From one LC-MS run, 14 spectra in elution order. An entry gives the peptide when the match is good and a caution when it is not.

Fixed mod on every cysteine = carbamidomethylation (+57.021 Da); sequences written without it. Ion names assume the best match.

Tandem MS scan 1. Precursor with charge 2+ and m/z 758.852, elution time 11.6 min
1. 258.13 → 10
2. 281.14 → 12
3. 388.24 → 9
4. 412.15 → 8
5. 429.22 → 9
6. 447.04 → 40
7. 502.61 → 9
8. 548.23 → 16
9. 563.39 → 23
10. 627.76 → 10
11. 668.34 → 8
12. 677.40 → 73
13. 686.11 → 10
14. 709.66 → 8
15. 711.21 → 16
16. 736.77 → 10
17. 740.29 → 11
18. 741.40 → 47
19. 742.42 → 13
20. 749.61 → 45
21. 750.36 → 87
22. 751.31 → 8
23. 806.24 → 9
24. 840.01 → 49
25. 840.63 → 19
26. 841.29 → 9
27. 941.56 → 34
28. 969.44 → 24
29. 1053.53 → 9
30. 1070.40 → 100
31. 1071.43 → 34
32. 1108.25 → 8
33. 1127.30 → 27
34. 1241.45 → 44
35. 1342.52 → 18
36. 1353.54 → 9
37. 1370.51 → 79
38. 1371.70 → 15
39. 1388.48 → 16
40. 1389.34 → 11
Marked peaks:
m/z 447.04: y4
m/z 806.24: y7 +ETE
m/z 969.44: y8 +Y
m/z 563.39: y9 2+ +R
m/z 627.76: y10 2+ +E
m/z 1353.54: y11 +V
m/z 548.23: b4
m/z 711.21: b5 +Y
m/z 941.56: b7 +ET
m/z 1070.40: b8 +E
m/z 1127.30: b9 +G
m/z 1241.45: b10 +N
m/z 1370.51: b11 +E
m/z 258.13: y2-H2O
m/z 429.22: y4-H2O
m/z 1108.25: y9-NH3
m/z 668.34: y11-H2O 2+
m/z 1342.52: a11
m/z 677.40: y6 or y11 2+
m/z 749.61: precursor-H2O 2+
m/z 1071.43: b8 iso1
m/z 1371.70: b11 iso1
Call: YVERYETEGNEK
P(correct): 0.99
Lower-ranked matches: none in contention
Protein match: Fe-S cluster assembly protein SufD (C8U37_1127, A0A2T5IIV9); Protein's organism: Trichococcus patagoniensis; Stretches of unproven order: E6-T7

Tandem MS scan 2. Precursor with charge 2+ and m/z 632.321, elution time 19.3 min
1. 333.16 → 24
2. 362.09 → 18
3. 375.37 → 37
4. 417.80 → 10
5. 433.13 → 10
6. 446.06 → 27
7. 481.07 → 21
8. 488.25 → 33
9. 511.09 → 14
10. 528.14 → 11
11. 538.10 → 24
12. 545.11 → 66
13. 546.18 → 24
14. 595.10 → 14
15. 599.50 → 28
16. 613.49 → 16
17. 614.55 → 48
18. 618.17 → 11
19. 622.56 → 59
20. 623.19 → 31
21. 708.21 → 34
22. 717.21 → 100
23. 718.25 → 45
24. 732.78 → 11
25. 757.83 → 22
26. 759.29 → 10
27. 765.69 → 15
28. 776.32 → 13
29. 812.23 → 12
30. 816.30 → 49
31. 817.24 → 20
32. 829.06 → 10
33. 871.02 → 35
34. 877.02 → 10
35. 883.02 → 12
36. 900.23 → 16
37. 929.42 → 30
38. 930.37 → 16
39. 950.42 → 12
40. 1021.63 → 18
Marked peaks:
m/z 375.37: y3 +AER
m/z 488.25: y4 +I
m/z 708.21: y6 +GY
m/z 950.42: y8 +NQ
m/z 1021.63: y9 +A
m/z 613.49: b6
m/z 776.32: b7 +Y
m/z 759.29: b7-NH3
m/z 623.19: precursor-H2O 2+
Call: ELANQGYIAER
P(correct): 0.99
Lower-ranked matches: none in contention
Protein match: Lipid II isoglutaminyl synthase (glutamine-hydrolyzing) subunit MurT (murT, A0A2T5IN84); Protein's organism: Trichococcus patagoniensis; Stretches of unproven order: E1-L2, N4-Q5, A9-R11

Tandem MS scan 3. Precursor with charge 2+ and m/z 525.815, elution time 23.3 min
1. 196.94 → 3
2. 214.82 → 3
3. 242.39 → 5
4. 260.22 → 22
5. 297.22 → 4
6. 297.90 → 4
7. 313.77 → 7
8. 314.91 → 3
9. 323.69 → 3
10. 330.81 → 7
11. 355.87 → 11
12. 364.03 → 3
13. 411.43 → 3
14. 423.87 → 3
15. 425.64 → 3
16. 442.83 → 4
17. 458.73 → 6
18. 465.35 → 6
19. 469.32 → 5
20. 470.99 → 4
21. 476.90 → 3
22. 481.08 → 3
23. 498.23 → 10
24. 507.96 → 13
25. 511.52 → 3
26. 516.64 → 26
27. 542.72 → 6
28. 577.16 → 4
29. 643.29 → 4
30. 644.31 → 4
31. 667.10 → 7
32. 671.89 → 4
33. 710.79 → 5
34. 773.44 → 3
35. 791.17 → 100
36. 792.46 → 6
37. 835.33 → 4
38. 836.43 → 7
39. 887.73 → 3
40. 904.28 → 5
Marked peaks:
m/z 260.22: y2 +IK
m/z 836.43: y7
m/z 469.32: y8 2+ +T
m/z 791.17: b7
m/z 904.28: b8 +I
m/z 196.94: b2-H2O
m/z 773.44: b7-H2O
m/z 516.64: precursor-H2O 2+
Call: LTGYKIDIK
P(correct): 0.95
Lower-ranked matches: none in contention
Protein match: Transcription termination/antitermination protein NusA (nusA, A0A2T5IK92); Protein's organism: Trichococcus patagoniensis; Stretches of unproven order: G3-D7

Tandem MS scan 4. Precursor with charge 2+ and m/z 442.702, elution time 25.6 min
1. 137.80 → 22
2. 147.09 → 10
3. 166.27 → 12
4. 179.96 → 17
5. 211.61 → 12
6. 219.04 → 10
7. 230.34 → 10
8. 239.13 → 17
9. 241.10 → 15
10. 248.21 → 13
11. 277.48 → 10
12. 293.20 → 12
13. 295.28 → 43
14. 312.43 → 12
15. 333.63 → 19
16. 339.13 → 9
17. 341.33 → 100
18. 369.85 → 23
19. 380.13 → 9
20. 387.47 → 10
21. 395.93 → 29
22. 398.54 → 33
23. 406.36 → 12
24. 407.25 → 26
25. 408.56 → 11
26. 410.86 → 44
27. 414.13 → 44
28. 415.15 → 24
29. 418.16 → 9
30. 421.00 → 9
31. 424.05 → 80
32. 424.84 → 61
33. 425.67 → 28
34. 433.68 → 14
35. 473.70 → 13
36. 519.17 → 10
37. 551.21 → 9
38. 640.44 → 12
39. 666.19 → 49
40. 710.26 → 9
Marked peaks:
m/z 147.09: y1 +K
m/z 551.21: y4 +FAW
m/z 666.19: y5 +D
m/z 333.63: y5 2+
m/z 407.25: y6 2+ +M[Oxidation]
m/z 219.04: b2 +AM[Oxidation]
m/z 433.68: precursor-H2O 2+
Call: AM[Oxidation]DFAWK
P(correct): 0.90
Lower-ranked matches: none in contention
Protein match: Bifunctional purine biosynthesis protein PurH (purH, A0A2T5III6); Protein's organism: Trichococcus patagoniensis; Stretches of unproven order: F4-W6

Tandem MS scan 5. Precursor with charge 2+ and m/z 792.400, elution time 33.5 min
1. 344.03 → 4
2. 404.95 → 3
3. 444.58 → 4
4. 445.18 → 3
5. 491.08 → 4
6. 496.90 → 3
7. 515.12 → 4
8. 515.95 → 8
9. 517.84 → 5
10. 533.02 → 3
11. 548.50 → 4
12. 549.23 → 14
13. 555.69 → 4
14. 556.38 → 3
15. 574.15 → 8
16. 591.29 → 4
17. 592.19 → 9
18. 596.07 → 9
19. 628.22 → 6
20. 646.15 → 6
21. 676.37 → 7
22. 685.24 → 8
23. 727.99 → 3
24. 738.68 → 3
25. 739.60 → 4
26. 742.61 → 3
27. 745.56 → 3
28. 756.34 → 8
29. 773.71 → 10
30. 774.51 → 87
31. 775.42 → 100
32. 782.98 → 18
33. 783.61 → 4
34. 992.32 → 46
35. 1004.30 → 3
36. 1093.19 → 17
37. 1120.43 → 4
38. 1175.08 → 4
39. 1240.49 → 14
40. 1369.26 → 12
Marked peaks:
m/z 992.32: y8
m/z 1093.19: y9 +T
m/z 1240.49: y10 +F
m/z 1369.26: y11 +E
m/z 685.24: y11 2+
m/z 344.03: b3 +TIE
m/z 592.19: b5 +FT
m/z 574.15: b5-H2O
m/z 782.98: precursor-H2O 2+
Call: TIEFTPEEEVYVK
P(correct): 0.90
Lower-ranked matches: none in contention
Protein match: Ribosome-binding ATPase YchF (ychF, A0A2T5IIE0); Protein's organism: Trichococcus patagoniensis; Stretches of unproven order: T1-I2, P6-K13

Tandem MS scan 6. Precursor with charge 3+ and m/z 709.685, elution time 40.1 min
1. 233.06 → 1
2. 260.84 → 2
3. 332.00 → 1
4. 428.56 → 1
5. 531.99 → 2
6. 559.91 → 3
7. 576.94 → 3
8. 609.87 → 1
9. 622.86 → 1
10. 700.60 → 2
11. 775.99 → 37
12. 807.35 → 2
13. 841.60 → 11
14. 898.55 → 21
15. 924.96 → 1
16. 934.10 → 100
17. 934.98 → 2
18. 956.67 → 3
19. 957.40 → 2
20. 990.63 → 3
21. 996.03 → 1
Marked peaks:
m/z 775.99: y13 2+
m/z 841.60: y14 2+ +M
m/z 934.10: y16 2+ +AN
m/z 990.63: y17 2+ +I
m/z 260.84: b2 +FI
m/z 332.00: b3 +A
m/z 576.94: b5 +NM
m/z 559.91: b5-NH3
m/z 898.55: y15 2+ or b16 2+
Call: FIANMPTEEVFSAPDFRR
P(correct): 0.90
Lower-ranked matches: none in contention
Protein match: PepS aminopeptidase (C8U37_11095, A0A2T5IK37); Protein's organism: Trichococcus patagoniensis; Stretches of unproven order: P6-R18

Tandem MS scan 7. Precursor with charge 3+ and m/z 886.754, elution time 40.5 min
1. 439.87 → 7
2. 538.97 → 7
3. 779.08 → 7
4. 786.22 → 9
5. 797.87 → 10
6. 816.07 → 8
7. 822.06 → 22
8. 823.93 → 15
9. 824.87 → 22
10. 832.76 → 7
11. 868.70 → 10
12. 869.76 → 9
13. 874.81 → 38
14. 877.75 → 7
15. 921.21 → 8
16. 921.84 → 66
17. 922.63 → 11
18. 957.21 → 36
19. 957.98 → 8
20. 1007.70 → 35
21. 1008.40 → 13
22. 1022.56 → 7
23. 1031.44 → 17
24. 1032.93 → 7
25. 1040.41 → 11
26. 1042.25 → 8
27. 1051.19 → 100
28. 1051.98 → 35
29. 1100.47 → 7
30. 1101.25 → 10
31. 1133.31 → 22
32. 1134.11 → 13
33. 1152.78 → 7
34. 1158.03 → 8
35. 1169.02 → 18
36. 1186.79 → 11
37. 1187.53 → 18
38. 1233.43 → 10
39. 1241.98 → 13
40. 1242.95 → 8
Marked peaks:
m/z 1152.78: y11
m/z 1007.70: y19 2+
m/z 1051.19: y20 2+ +S
m/z 797.87: b16 2+
m/z 832.76: b17 2+ +A
m/z 1040.41: b21 2+
m/z 1169.02: b24 2+ +GEA
m/z 1187.53: b12-NH3
m/z 823.93: b17-H2O 2+
m/z 1031.44: b21-H2O 2+
Call: FGAKGPSMDIVTACASATNSIGEAFR
P(correct): 0.90
Lower-ranked matches: none in contention
Protein match: 3-oxoacyl-[acyl-carrier-protein] synthase 2 (C8U37_10974, A0A2T5IKG9); Protein's organism: Trichococcus patagoniensis; Stretches of unproven order: F1-P6, M8-A15, T18-I21, G22-A24, F25-R26

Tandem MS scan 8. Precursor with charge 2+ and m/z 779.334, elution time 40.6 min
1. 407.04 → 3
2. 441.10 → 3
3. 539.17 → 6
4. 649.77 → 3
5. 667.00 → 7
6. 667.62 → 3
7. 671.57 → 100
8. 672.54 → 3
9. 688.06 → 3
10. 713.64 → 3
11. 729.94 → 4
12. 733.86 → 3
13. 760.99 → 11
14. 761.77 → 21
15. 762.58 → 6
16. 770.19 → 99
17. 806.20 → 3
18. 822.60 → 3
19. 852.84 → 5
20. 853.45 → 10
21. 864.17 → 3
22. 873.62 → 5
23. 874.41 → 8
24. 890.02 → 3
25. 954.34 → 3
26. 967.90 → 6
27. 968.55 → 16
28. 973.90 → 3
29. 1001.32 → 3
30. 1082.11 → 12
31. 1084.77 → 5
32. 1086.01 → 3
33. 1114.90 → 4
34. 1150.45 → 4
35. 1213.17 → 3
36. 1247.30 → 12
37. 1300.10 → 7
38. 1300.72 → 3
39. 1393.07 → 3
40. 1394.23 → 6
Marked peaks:
m/z 539.17: y4
m/z 667.00: y5 +Q
m/z 853.45: y6 +W
m/z 968.55: y7 +D
m/z 1082.11: y8 +N
m/z 407.04: y3-H2O
m/z 688.06: b6-NH3
m/z 1001.32: b8-H2O
m/z 1247.30: b10-NH3
m/z 1394.23: b11-NH3
m/z 770.19: precursor-H2O 2+
Call: QESMNDWQNMFK
P(correct): 0.99
Lower-ranked matches: none in contention
Protein match: ATP-dependent protease ATPase subunit HslU (hslU, A0A2T5IKV0); Protein's organism: Trichococcus patagoniensis; Stretches of unproven order: Q1-M4, N9-K12

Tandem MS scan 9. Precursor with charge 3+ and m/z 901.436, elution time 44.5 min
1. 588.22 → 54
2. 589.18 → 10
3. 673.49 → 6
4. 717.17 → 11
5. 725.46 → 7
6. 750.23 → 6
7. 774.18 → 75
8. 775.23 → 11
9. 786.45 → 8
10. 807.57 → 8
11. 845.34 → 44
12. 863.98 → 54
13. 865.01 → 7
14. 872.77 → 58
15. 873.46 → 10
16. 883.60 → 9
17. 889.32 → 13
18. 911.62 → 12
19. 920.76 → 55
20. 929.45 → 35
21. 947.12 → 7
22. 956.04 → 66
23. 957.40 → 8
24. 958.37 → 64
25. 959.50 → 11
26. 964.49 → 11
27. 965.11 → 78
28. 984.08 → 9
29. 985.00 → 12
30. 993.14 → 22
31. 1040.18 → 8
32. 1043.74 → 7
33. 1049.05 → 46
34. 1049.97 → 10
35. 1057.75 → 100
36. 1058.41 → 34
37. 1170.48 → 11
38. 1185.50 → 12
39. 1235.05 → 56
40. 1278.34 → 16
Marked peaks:
m/z 588.22: y5
m/z 717.17: y6 +E
m/z 774.18: y7 +G
m/z 845.34: y8 +A
m/z 958.37: y9 +L
m/z 1185.50: y11 +NI
m/z 889.32: b8
m/z 872.77: b16 2+
m/z 929.45: b17 2+ +L
m/z 965.11: b18 2+ +A
m/z 1057.75: b20 2+ +GE
m/z 1170.48: b22 2+ +PQ
m/z 1235.05: b23 2+ +E
m/z 1278.34: b24 2+ +S
m/z 750.23: b14-H2O 2+
m/z 863.98: b16-H2O 2+
m/z 956.04: b18-H2O 2+
m/z 1049.05: b20-H2O 2+
m/z 589.18: y5 iso1
m/z 775.23: y7 iso1
m/z 959.50: y9 iso1
Call: GVHMAMDFLTANTQNILAGEPQESK
P(correct): 0.90
Lower-ranked matches: none in contention
Protein match: Glutamate synthase (NADH) small subunit (C8U37_10540, A0A2T5IMU9); Protein's organism: Trichococcus patagoniensis; Stretches of unproven order: G1-F8, L9-Q14, N15-I16, P21-Q22

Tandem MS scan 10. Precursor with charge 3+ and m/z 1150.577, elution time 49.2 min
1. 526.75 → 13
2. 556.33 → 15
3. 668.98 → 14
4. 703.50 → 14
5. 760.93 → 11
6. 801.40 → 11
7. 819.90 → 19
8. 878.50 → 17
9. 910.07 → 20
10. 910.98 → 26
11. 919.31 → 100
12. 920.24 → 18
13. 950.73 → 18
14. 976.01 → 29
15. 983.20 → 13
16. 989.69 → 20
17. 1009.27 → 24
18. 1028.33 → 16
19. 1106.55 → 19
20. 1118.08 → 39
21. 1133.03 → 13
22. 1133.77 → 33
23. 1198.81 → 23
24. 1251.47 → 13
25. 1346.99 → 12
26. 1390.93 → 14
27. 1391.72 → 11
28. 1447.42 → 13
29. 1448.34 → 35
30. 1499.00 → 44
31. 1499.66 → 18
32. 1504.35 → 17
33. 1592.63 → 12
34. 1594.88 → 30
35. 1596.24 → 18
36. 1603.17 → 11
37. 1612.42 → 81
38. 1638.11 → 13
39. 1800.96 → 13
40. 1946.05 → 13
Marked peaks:
m/z 556.33: y5
m/z 919.31: y17 2+
m/z 976.01: y18 2+ +I
m/z 1499.66: b15
m/z 1390.93: b27 2+
m/z 1603.17: b31 2+
m/z 1638.11: b32 2+ +A
m/z 801.40: b8-NH3
m/z 1028.33: b10-H2O
m/z 1594.88: y15-NH3 or b16-H2O
Call: VFDGMGNPIDGGPEIIPEMNLDVNGQAINPVAR
P(correct): 0.60
Lower-ranked matches: something unlisted [0.40]

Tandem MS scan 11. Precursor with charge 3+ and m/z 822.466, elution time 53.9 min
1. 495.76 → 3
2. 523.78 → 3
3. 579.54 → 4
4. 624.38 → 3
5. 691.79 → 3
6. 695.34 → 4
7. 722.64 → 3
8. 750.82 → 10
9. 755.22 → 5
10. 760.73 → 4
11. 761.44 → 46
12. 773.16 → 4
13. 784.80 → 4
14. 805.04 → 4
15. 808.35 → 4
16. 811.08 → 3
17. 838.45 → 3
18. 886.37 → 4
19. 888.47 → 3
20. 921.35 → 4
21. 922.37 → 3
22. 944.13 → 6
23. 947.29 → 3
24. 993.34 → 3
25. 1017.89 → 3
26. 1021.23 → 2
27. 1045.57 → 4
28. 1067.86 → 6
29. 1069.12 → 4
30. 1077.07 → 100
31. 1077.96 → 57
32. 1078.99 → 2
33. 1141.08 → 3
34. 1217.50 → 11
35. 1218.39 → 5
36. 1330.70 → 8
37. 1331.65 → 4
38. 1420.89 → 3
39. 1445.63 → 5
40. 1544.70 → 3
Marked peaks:
m/z 1045.57: y9
m/z 1217.50: y11 +GD
m/z 1330.70: y12 +I
m/z 722.64: y13 2+ +L
m/z 1544.70: y14 +T
m/z 773.16: y14 2+
m/z 1077.07: y20 2+
m/z 1141.08: y21 2+ +K
m/z 761.44: y21 3+
m/z 624.38: b6
m/z 695.34: b7 +A
m/z 808.35: b8 +I
m/z 1420.89: b14
m/z 944.13: b18 2+
m/z 1218.39: y11 iso1
m/z 1331.65: y12 iso1
Call: LAKPDVAIITLIGDSHLEFLGSR
P(correct): 0.99
Lower-ranked matches: none in contention
Protein match: UDP-N-acetylmuramoyl-tripeptide--D-alanyl-D-alanine ligase (murF, A0A2T5IF31); Protein's organism: Trichococcus patagoniensis; Stretches of unproven order: L1-A2, P4-V6, G13-D14, S15-E18, F19-R23

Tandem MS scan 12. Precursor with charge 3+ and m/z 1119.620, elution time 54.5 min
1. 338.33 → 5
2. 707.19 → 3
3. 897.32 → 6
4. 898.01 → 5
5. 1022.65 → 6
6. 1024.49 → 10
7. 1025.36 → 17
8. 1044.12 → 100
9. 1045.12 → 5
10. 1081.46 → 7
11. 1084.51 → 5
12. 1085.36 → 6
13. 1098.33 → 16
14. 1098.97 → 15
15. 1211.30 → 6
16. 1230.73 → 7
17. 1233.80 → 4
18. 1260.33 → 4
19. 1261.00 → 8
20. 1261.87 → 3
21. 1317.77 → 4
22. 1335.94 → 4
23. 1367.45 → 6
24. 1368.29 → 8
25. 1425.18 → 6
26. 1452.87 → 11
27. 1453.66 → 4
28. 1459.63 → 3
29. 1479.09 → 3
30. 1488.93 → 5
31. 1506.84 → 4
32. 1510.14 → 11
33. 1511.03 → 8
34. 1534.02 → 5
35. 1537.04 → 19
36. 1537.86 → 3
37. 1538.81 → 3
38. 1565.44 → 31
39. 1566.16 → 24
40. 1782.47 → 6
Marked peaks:
m/z 338.33: y2 +YR
m/z 897.32: y7
m/z 1211.30: y20 2+
m/z 1261.00: y21 2+ +V
m/z 1537.04: y27 2+
m/z 1025.36: y27 3+
m/z 1565.44: y28 2+ +G
m/z 1230.73: b23 2+
m/z 1510.14: b28 2+
m/z 1044.12: y28 3+ or b20-H2O 2+
m/z 1452.87: y25 2+ or b27 2+
Call: NIGPAGLTIVIVKEDLIQTENKLPSM[Oxidation]LDYR
P(correct): 0.90
Lower-ranked matches: none in contention
Protein match: Phosphoserine aminotransferase (serC, A0A2T5IN74); Protein's organism: Trichococcus patagoniensis; Stretches of unproven order: N1-I2, P4-I9, I11-L23, P24-D28, Y29-R30

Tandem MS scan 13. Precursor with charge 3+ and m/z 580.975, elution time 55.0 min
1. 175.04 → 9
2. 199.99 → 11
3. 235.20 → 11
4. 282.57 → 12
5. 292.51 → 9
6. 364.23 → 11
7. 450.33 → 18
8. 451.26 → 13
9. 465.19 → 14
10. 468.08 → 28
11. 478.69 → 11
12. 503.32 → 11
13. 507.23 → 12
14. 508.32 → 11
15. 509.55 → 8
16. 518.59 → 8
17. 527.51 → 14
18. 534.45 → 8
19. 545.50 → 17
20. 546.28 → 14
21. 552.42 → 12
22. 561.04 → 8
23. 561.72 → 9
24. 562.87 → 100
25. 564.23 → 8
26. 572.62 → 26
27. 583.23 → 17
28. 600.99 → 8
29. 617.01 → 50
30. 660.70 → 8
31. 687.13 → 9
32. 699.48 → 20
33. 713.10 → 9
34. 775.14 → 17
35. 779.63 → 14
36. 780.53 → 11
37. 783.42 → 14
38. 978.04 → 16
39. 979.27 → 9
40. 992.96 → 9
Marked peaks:
m/z 175.04: y1 +R
m/z 562.87: y10 2+
m/z 660.70: b13 2+
m/z 561.04: y5-H2O
m/z 572.62: b11-H2O 2+
m/z 617.01: b6 or b12 2+
Call: FGVQQGVDFIAASFVR
P(correct): 0.85
Lower-ranked matches: something unlisted [0.15]
Protein match: Pyruvate kinase (C8U37_10390, A0A2T5IPF3); Protein's organism: Trichococcus patagoniensis; Stretches of unproven order: F1-G6, V7-S13, F14-V15

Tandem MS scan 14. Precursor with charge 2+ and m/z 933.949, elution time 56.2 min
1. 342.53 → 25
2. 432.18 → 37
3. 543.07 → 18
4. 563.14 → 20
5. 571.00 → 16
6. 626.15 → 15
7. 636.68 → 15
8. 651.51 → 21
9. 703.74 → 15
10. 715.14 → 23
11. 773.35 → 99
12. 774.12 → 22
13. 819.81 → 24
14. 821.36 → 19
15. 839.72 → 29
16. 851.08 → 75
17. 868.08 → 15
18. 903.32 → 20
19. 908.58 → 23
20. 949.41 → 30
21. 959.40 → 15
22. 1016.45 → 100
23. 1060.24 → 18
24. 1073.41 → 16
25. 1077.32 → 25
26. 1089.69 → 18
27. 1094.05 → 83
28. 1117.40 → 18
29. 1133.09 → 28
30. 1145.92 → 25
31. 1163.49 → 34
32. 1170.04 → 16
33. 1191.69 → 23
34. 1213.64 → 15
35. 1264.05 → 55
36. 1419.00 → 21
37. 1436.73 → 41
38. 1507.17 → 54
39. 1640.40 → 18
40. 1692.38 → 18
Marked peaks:
m/z 432.18: y3 +AWR
m/z 563.14: y4 +M
m/z 773.35: y6 +PL
m/z 959.40: y8 +GE
m/z 1016.45: y9 +G
m/z 1163.49: y10 +F
m/z 851.08: b7
m/z 908.58: b8 +G
m/z 1191.69: b11 +GEP
m/z 868.08: y15-H2O 2+
m/z 1077.32: b10-NH3
Call: NLDVDFFGGEPLMAWR
P(correct): 0.99
Lower-ranked matches: none in contention
Protein match: Radical SAM core domain-containing protein (C8U37_1309, A0A2T5I8U1); Protein's organism: Trichococcus patagoniensis; Stretches of unproven order: N1-F6, G9-E10, A14-R16

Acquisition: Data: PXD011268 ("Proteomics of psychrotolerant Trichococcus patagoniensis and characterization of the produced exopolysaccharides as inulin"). Species sampled: Trichococcus patagoniensis. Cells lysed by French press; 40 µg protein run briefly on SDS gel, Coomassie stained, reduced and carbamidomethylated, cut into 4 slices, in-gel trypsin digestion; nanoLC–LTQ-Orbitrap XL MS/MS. Experimental condition: strain: DSM 18806T; material: cells; treatment: growth at 30 °C; extract: French press lysate, in-gel tryptic digest; fraction: gel slice b. Digest: trypsin. The data were collected using CID fragmentation. The fragment scans are low resolution (about ±0.5 m/z).